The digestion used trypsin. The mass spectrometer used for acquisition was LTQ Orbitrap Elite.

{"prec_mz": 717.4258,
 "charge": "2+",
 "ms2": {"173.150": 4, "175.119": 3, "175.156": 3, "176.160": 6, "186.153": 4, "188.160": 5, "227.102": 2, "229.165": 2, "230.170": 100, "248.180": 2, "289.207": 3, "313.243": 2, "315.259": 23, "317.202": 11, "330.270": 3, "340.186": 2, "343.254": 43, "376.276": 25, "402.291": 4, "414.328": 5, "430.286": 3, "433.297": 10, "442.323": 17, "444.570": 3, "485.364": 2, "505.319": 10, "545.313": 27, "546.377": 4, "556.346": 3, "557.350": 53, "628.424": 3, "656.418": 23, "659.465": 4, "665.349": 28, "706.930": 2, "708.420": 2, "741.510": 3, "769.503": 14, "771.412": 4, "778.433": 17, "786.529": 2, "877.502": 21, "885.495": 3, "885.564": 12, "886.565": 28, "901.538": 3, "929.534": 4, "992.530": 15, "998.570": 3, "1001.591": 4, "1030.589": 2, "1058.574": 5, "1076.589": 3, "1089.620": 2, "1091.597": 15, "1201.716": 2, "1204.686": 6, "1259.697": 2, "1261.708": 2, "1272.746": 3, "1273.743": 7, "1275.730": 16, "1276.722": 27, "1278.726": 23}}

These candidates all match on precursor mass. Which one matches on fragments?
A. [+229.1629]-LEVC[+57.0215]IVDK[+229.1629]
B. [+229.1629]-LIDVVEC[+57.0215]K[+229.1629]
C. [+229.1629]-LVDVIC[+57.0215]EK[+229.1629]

Option: C; peptide: [+229.1629]-LVDVIC[+57.0215]EK[+229.1629].

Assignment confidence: 99%
Interpreted peaks: y1 376.28; y2 505.32; y3 665.35; y4 778.43; y5 877.50; y6 992.53; y7 1091.60; b1 343.25; b2 442.32; b3 557.35; b4 656.42; b5 769.50; b6 929.53; b7 1058.57; a1 315.26; a2 414.33; a4 628.42; a5 741.51; a6 901.54; p-H2O^2 708.42; whole tag 230.17